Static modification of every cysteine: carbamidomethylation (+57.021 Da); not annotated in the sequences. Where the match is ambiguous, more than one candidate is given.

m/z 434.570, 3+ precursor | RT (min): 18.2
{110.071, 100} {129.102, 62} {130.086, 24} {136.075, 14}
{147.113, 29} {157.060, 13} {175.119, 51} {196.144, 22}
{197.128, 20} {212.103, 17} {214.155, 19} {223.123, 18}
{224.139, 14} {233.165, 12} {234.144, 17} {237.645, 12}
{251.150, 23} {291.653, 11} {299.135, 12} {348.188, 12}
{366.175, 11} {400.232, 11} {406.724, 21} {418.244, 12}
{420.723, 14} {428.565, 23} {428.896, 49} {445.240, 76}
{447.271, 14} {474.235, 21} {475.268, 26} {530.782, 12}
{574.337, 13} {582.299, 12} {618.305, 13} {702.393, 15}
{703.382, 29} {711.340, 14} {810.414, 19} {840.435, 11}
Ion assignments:
  147.113 y1 +K
  234.144 y2 +S
  348.188 y3 +N
  445.240 y4 +P
  223.123 y4(2+)
  582.299 y5 +H
  291.653 y5(2+)
  711.340 y6 +E
  810.414 y7 +V
  474.235 y8(2+) +H
  530.782 y9(2+) +L
  129.102 y1-H2O
  130.086 y1-NH3
  224.139 b2-H2O
  475.268 b4-NH3
  237.645 b4-H2O(2+)
  574.337 b5-NH3
  702.393 b6-H2O
  703.382 b6-NH3
  840.435 b7-NH3
  420.723 b7-NH3(2+)
  214.155 a2
  428.565 parent-H2O(3+)
  428.896 parent-NH3(3+)
  212.103 internal PN
  251.150 internal LH
  299.135 internal PNS
  366.175 internal HVE
  110.071 immonium H
ID: QLLHVEHPNSK - very strong, 99%
Modifications: none
Monoisotopic mass: 1300.6888 Da
Matched intensity: 78%
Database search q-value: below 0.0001
Residues whose order the peaks leave open: Q1-L2

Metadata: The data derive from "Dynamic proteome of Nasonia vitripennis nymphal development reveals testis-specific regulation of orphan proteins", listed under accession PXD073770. Sampled organism(s): Nasonia vitripennis. Digestion: trypsin. Analysis was carried out on Q Exactive HF.